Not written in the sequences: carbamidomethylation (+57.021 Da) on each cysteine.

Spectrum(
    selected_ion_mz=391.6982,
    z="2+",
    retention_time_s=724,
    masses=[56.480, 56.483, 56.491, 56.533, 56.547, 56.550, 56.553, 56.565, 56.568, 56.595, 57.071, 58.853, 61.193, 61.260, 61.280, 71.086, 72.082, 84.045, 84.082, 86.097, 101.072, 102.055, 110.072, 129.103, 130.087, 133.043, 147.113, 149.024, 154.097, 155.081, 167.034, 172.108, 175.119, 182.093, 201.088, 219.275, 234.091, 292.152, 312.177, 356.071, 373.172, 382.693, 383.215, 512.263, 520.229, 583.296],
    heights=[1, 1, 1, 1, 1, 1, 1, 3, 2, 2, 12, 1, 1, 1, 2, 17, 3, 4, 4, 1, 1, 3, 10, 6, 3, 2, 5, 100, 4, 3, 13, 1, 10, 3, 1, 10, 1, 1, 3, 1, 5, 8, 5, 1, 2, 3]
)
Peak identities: y1 175.119, y2 312.177, y3 383.215, y4 512.263, y5 583.296, y5 2+ 292.152, b2-H2O 182.093, a1 101.072, a2 172.108, p-H2O 2+ 382.693, E-H2O immonium 84.045, E immonium 102.055, H immonium 110.072
Potential peptides:
  QAAEAHR (99%)
Modifications: none; Chemical formula: C31H51N13O11; Monoisotopic mass: 781.3831 Da; Precursor error: -1.6 ppm; Intensity explained: 20%; Bonds covered: 5 of 6; Source protein: Methionine aminopeptidase 2 (und, O61540); Position in protein: 141-147; Observed mass: 781.382 Da

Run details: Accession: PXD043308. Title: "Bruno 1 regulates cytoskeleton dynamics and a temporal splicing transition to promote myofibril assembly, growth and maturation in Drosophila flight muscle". Sample: Drosophila melanogaster. The sample: material: flight muscle. Digestion was done with trypsin. Fragmentation: HCD; instrument: Q Exactive HF.